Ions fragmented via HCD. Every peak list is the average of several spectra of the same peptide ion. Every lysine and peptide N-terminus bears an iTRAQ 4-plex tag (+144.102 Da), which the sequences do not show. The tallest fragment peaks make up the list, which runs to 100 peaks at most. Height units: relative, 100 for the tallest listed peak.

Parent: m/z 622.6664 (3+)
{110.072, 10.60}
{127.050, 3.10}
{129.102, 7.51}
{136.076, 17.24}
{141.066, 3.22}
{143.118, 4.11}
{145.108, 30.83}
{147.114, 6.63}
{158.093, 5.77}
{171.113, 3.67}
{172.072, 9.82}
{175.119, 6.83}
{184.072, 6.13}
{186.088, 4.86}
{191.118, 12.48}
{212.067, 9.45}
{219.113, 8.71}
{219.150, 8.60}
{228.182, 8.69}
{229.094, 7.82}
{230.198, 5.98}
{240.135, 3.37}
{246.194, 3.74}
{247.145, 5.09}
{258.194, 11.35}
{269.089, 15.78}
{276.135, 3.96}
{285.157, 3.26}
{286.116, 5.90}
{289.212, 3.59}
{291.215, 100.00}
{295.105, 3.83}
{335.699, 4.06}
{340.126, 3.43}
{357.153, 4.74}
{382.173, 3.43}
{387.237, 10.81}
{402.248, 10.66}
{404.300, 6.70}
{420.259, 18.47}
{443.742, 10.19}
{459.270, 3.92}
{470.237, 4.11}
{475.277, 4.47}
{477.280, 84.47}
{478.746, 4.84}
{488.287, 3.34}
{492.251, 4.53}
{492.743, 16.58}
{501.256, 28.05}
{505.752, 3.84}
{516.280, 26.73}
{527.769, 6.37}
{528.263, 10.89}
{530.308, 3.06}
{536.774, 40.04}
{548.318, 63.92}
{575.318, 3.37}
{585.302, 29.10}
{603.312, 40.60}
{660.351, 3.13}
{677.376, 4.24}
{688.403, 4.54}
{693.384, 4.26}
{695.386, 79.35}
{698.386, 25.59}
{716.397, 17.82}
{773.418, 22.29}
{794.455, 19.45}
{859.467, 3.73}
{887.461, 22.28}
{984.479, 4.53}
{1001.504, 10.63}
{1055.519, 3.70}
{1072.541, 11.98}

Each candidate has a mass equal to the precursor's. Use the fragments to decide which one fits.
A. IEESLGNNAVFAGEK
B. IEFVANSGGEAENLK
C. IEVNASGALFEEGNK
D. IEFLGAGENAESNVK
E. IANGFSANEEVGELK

Candidate A. The b and y ion matches total 15 for A, 4 for B, 3 for C, 3 for D and 3 for E.

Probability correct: 99%
Assignments: 143.118 -> internal LG-CO, 145.108 -> whole tag, 158.093 -> internal NA-CO, 171.113 -> internal LG, 172.072 -> internal GN, 186.088 -> internal NA, 191.118 -> internal FA-CO, 219.113 -> internal FA, 219.150 -> internal VF-CO, 229.094 -> internal NN, 230.198 -> a1, 247.145 -> internal VF, 258.194 -> b1, 276.135 -> internal FAG, 285.157 -> internal LGN, 286.116 -> internal GNN, 291.215 -> y1, 357.153 -> internal GNNA, 387.237 -> b2, 402.248 -> y2-H2O, 420.259 -> y2, 459.270 -> y3-H2O, 477.280 -> y3, 488.287 -> a3, 516.280 -> b3, 530.308 -> y4-H2O, 548.318 -> y4, 575.318 -> a4, 585.302 -> b4-H2O, 603.312 -> b4, 677.376 -> y5-H2O, 688.403 -> a5, 695.386 -> y5, 698.386 -> b5-H2O, 716.397 -> b5, 773.418 -> b6, 794.455 -> y6, 859.467 -> a7, 887.461 -> b7, 984.479 -> b8-NH3, 1001.504 -> b8, 1055.519 -> b9-NH3, 1072.541 -> b9